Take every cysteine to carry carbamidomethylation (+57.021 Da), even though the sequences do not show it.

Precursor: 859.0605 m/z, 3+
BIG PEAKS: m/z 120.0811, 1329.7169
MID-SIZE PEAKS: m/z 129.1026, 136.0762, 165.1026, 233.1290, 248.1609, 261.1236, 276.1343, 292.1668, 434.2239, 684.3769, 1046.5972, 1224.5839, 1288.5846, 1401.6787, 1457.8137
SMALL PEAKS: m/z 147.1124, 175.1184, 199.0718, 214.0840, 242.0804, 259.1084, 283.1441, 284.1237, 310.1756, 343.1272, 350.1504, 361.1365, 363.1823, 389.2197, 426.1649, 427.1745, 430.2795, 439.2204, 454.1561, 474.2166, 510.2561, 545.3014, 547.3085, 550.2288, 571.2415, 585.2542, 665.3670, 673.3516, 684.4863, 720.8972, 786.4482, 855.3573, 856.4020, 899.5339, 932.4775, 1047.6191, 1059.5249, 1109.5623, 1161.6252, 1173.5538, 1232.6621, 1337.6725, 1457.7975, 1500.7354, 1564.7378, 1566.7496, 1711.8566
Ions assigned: {"120.0811": "immonium F", "129.1026": "y1-H2O", "1288.5846": "y11", "248.1609": "y2", "276.1343": "b2", "684.3769": "y6", "1224.5839": "y11-CH4SO", "434.2239": "y4", "136.0762": "immonium Y", "1401.6787": "y12", "259.1084": "b2-NH3", "1337.6725": "y12-CH4SO", "1173.5538": "y10", "547.3085": "y5", "1500.7354": "y13-CH4SO", "147.1124": "y1", "1109.5623": "y10-CH4SO", "361.1365": "int. SGSE", "1059.5249": "y9", "1564.7378": "y13", "363.1823": "y3", "426.1649": "int. DFY", "856.4020": "y14^2"}
Best match: FQSGSELDFYIDNDM[Oxidation]IHIADTK
Estimated confidence: 99%
Modified residues: oxidation on M15; Molecular formula: C113H167N27O40S; Calculated mass: 2574.1584 Da; Precursor mass error: +0.5 ppm

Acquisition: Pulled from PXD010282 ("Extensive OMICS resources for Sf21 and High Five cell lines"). Species listed for the study: Spodoptera frugiperda and Trichoplusia ni. Cleaved with trypsin. Processing: isotope clusters collapsed and converted to charge 1; other peaks left as measured.